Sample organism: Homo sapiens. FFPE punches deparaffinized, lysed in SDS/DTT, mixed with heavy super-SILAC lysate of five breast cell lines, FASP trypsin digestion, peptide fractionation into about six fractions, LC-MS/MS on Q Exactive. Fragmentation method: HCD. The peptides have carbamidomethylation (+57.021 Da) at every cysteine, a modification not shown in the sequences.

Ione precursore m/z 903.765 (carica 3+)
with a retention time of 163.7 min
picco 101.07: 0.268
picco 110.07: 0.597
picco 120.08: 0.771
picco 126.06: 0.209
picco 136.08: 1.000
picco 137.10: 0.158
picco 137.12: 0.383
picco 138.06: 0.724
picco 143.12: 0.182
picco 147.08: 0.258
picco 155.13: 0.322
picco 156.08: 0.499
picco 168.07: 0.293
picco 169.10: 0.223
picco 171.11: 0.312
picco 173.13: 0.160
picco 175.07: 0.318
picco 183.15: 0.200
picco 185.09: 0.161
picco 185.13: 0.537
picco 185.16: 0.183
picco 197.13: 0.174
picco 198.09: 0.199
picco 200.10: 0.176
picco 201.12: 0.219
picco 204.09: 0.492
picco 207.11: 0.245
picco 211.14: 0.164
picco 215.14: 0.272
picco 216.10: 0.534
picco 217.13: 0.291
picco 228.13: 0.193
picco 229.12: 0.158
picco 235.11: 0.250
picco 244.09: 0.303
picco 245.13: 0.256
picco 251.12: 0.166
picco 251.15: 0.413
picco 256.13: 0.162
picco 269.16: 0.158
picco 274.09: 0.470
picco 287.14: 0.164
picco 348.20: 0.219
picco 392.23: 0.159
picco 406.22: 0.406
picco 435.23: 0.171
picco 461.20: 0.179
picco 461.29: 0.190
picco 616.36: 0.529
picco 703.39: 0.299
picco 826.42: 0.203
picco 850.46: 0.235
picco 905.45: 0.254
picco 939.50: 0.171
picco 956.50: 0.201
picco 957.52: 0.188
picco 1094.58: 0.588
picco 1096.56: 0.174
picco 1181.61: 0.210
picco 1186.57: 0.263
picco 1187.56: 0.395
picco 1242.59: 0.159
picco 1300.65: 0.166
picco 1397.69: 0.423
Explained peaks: 136.08 (Imm-Y) | 120.08 (Imm-F) | 110.07 (Imm-H) | 1094.58 (y9) | 216.10 (internal ASG) | 616.36 (y5) | 156.08 (y1) | 1397.69 (y12) | 251.15 (y2-H2O) | 406.22 (y3) | 175.07 (b2) | 244.09 (b3-H2O) | 703.39 (y6) | 101.07 (Imm-Q) | 147.08 (a2) | 850.46 (y7) | 348.20 (internal PIH) | 1181.61 (y10) | 198.09 (internal ASG-H2O) | 461.29 (internal PIHL) | 461.20 (b5) | 435.23 (internal SPIH) | 287.14 (internal SQA) | 269.16 (y2)
Interpretation: SSSQASGITGSYSVSESPFFSPIHLH (confidence 0.90)
Formula: C120H177N31O41 | Intensity explained: 47% | Protein's organism: Homo sapiens | Measured neutral mass: 2708.273 Da